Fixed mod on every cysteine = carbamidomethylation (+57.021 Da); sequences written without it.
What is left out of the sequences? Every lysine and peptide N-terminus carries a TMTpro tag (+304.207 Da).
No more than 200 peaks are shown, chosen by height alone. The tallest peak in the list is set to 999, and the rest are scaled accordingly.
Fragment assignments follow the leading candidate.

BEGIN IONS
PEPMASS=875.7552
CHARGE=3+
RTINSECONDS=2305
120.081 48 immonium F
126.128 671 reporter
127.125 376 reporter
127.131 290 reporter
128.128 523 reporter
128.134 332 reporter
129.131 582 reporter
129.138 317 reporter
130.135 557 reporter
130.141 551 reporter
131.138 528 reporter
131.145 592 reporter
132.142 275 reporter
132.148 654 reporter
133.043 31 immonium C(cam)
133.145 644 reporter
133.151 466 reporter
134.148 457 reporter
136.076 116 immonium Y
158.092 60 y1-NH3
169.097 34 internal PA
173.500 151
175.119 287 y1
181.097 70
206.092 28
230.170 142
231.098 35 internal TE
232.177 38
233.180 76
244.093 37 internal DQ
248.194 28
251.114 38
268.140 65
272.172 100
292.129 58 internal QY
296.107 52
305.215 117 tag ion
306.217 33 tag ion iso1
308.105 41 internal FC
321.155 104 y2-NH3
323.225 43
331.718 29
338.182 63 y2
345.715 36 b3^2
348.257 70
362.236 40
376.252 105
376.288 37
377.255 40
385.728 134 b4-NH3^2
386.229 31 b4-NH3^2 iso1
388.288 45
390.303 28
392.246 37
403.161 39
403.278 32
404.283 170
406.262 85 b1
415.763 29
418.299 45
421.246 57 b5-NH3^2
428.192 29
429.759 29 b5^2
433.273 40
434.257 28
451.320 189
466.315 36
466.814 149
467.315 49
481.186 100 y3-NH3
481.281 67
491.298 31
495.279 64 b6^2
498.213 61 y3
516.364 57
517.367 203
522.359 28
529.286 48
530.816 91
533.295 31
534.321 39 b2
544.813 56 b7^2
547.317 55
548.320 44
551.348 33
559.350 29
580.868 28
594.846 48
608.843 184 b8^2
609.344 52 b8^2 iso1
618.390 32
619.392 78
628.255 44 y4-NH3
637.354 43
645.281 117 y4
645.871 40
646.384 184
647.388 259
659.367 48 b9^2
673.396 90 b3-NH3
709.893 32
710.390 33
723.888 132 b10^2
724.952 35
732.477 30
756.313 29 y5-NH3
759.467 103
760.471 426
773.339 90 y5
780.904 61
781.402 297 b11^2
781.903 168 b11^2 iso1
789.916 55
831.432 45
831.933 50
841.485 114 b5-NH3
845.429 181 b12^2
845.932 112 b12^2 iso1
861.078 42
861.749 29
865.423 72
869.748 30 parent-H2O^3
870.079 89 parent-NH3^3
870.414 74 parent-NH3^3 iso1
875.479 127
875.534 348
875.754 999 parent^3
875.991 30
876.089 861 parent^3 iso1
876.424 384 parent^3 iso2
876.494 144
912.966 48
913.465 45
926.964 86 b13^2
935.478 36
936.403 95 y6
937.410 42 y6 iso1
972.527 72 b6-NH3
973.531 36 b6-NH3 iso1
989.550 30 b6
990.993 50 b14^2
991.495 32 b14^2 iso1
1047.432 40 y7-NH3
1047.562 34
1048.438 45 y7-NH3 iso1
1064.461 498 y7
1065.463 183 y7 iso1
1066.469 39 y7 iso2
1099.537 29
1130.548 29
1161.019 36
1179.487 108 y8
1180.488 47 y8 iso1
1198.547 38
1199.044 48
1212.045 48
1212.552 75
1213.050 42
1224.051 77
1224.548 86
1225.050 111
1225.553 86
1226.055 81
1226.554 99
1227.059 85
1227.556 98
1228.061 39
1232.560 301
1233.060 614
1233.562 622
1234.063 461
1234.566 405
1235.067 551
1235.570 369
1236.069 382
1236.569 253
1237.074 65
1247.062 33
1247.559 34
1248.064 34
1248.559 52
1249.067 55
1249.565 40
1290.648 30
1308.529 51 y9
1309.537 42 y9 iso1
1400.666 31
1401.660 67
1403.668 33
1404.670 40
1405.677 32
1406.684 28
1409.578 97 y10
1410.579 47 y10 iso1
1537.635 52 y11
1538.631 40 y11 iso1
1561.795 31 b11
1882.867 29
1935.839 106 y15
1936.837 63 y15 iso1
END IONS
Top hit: TQRPAMVQTEDQYQFCYR
Chance of being right: 99%
Modifications: only the fixed ones
Formula: C107[13C]7H174N30[15N]2O35S2
Theoretical neutral mass: 2624.2436 Da
Error: +0.1 ppm
Backbone bonds with an ion: 16 of 17
Observed mass: 2624.244 Da
Order not fixed by the main ion series: P4-A5

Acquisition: In terms of species, the sample is from Rattus norvegicus. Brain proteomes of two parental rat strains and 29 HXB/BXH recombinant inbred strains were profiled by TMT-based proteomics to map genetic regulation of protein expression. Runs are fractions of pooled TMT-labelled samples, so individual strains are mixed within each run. Conditions of this sample: material: whole brain. The digesting enzyme was trypsin. The instrument in this experiment was Orbitrap Fusion; ions were fragmented by HCD.